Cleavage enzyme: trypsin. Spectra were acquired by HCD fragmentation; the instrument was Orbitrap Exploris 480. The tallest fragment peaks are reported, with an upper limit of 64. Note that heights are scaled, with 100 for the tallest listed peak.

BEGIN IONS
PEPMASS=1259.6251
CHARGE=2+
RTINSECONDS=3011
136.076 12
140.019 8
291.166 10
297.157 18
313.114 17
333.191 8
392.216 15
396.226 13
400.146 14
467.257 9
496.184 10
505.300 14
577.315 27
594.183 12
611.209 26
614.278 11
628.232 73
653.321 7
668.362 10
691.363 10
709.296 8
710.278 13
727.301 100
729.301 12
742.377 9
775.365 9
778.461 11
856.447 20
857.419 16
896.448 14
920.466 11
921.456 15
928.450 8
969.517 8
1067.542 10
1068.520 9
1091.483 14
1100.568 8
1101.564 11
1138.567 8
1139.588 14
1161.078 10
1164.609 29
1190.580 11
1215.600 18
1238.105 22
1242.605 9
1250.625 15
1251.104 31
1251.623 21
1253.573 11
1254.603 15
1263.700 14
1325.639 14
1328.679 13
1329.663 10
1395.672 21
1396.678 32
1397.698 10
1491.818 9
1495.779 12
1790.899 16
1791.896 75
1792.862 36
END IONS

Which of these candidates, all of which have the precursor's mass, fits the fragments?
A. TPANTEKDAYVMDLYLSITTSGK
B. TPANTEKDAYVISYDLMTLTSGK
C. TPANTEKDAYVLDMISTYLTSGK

The answer is C. Ion matches (b and y): 10 for A, 10 for B and 14 for C.

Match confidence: firm, 99%
Annotation: imm Y at 136.08 | y3 at 291.17 | y4 at 392.22 | y5 at 505.30 | b6 at 614.28 | y6 at 668.36 | b7 at 742.38 | b14++ at 775.37 | y8 at 856.45 | b9 at 928.45 | y9 at 969.52 | y10 at 1100.57 | y10 isotope at 1101.56 | b11 at 1190.58 | y11 at 1215.60 | parent-H2O++ at 1250.63 | parent-NH3++ at 1251.10 | y12 at 1328.68